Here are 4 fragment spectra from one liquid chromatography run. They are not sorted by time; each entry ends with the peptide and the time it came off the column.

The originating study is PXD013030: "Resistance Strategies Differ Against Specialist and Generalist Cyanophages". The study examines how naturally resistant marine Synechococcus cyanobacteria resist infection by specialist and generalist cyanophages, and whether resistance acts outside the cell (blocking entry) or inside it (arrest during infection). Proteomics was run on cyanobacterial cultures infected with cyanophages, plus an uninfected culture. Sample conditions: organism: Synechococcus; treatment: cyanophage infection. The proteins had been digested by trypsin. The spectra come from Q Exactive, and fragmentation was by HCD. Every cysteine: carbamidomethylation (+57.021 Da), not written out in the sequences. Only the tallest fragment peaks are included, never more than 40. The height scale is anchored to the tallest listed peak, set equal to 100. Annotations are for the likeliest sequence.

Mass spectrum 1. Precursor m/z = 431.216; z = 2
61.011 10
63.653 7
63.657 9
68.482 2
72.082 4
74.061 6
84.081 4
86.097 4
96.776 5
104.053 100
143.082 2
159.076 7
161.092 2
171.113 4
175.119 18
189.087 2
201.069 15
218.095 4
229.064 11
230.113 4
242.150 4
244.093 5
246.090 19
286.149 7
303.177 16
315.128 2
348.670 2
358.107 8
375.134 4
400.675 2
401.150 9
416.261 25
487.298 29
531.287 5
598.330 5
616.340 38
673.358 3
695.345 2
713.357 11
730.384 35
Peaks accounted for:
immonium M	104.053
y_5	616.340
y_6	730.384
y_4	487.298
y_3	416.261
b_2	246.090
y_1	175.119
y_2	303.177
y_6-NH3	713.357
b_2-NH3	229.064
b_3-NH3	358.107
y_2-NH3	286.149
internal-NE	244.093
y_5-H2O	598.330
internal-LQ	242.150
immonium L/I	86.097
a_2	218.095
b_3	375.134
internal-NEA	315.128
Possible peptides:
- MNEALQR - 0.99
RT: 62.5 min

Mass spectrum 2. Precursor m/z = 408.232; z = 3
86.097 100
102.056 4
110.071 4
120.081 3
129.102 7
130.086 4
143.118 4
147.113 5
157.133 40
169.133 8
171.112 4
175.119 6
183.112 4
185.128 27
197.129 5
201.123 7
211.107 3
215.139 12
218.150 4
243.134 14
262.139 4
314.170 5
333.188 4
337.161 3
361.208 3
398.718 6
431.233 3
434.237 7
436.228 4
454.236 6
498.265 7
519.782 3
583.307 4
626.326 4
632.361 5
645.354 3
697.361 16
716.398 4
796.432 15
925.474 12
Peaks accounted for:
immonium L/I	86.097
a_2	157.133
b_2	185.128
y_6	697.361
y_7	796.432
internal-LE	243.134
y_8	925.474
internal-LE-CO	215.139
y_1-H2O	129.102
y_4	498.265
y_8-H2O²⁺	454.236
y_7²⁺	398.718
y_1	147.113
internal-ALE	314.170
internal-VA-CO	143.118
y_2	262.139
y_1-NH3	130.086
internal-VA	171.112
y_5	626.326
immonium E	102.056
immonium H	110.071
internal-VAQH	436.228
internal-AQH	337.161
y_9²⁺	519.782
y_3	361.208
Possible peptides:
- IALEVAQHVDK - 0.99
RT: 102.8 min

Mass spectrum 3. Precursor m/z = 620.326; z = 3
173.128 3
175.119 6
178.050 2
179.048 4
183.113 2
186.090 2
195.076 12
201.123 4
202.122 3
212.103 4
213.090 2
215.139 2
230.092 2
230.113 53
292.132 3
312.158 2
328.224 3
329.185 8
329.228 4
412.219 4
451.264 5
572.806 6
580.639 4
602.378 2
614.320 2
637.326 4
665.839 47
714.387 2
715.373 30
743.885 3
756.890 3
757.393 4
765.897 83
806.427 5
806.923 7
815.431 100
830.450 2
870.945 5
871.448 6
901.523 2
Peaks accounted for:
y_15²⁺	815.431
y_14²⁺	765.897
b_2	230.113
y_12²⁺	665.839
b_3	329.185
y_15-NH3²⁺	806.923
y_1	175.119
y_16-NH3²⁺ 13C	871.448
y_10²⁺	572.806
y_16-NH3²⁺	870.945
y_8²⁺	451.264
y_15-H2O²⁺	806.427
y_11²⁺	637.326
internal-VT	201.123
b_4-H2O	412.219
b_2-H2O	212.103
y_14-H2O²⁺ 13C	757.393
internal-VT-CO	173.128
y_14-H2O²⁺	756.890
a_2	202.122
y_5	602.378
internal-VT-H2O	183.113
y_8	901.523
y_6-NH3	714.387
prec-H2O³⁺	614.320
b_3-NH3	312.158
b_2-NH3	213.090
Possible peptides:
- TQVTVGENEGIESALRR - 0.99
RT: 128.9 min

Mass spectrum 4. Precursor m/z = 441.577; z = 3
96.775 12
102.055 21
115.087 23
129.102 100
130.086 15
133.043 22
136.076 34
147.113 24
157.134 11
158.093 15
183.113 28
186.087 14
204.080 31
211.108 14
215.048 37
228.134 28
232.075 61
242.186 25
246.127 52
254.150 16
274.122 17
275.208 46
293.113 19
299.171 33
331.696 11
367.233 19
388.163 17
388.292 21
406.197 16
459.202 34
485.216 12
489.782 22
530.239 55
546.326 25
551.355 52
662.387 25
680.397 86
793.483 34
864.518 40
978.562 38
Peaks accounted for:
y_1-H2O	129.102
y_5	680.397
b_2	232.075
b_5	530.239
internal-CL-CO	246.127
y_4	551.355
y_2	275.208
y_7	864.518
y_8	978.562
b_4	459.202
immonium Y	136.076
y_6	793.483
internal-LNA	299.171
a_2	204.080
internal-LN	228.134
internal-LK	242.186
y_9²⁺	546.326
y_5-H2O	662.387
y_1	147.113
immonium C(cam)	133.043
y_8²⁺	489.782
y_3	388.292
immonium E	102.055
internal-EY	293.113
internal-CLN	388.163
internal-CL	274.122
internal-IEY	406.197
y_1-NH3	130.086
internal-NA-CO	158.093
internal-NA	186.087
y_5-H2O²⁺	331.696
Possible peptides:
- ACLNAIEYLKK - 0.99
RT: 134.6 min